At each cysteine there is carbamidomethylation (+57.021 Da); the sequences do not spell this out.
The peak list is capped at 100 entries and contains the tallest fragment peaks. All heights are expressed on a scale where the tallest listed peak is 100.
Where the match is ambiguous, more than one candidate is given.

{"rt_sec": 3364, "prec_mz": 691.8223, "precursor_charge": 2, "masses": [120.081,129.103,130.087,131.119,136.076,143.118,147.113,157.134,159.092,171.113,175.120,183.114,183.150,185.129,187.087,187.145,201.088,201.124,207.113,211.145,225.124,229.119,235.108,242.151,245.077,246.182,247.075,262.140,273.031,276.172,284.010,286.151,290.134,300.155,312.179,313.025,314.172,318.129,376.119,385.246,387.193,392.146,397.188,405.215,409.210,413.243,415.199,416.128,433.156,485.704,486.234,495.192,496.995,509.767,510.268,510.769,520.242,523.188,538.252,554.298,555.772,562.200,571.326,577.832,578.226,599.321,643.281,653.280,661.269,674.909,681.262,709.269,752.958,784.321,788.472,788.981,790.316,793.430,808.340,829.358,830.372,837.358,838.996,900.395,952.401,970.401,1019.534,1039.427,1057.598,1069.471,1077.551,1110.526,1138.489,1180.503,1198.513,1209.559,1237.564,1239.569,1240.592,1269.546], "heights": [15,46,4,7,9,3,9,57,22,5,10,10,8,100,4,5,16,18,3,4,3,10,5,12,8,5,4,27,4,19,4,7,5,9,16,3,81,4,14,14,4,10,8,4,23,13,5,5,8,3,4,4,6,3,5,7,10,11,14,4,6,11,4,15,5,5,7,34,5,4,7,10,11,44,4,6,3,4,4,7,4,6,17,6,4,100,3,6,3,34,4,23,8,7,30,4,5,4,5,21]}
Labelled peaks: y2 +KN[Deamidated] (262.140) | y3 +F (409.210) | y4 +E (538.252) | y5 +D (653.280) | y6 +M (784.321) | y7 +W (970.401) | y7++ (485.704) | y8 +V (1069.471) | y9 +E (1198.513) | y10 +A (1269.546) | b2 +LA (185.129) | b3 +E (314.172) | b4 +V (413.243) | b5 +W (599.321) | y4-H2O (520.242) | y9-H2O (1180.503) | a2 (157.134) | a4 (385.246) | a5 (571.326) | int(AE) (201.088) | int(EV-CO) (201.124) | int(EV) (229.119) | int(DE) (245.077) | int(MD) (247.075) | int(FK) (276.172) | int(WM-CO) (290.134) | int(AEV) (300.155) | int(WM) (318.129) | int(MDE) (376.119) | int(DEF) (392.146) | int(EVW-H2O) (397.188) | int(EFK) (405.215) | int(EVW) (415.199) | int(WMD) (433.156) | int(AEVW) (486.234) | int(MDEF) (523.188) | int(WMDE) (562.200) | imm F (120.081) | imm W (159.092)
First choice: LAEVWMDEFKN[Deamidated] - very strong
Formula: C63H91N13O20S
Calculated monoisotopic mass: 1381.6224 Da
Precursor mass error: +5.5 ppm
Explained intensity: 66%
Backbone bonds with an ion: 9 of 10
From protein: Polypeptide N-acetylgalactosaminyltransferase 1 (GALNT1, Q10472)
Residues: 369-379
Organism: Homo sapiens
Neutral mass: 1381.630 Da
Order not fixed by the main ion series: K10-N11

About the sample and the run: Species of origin: Homo sapiens. Fragmentation type: HCD.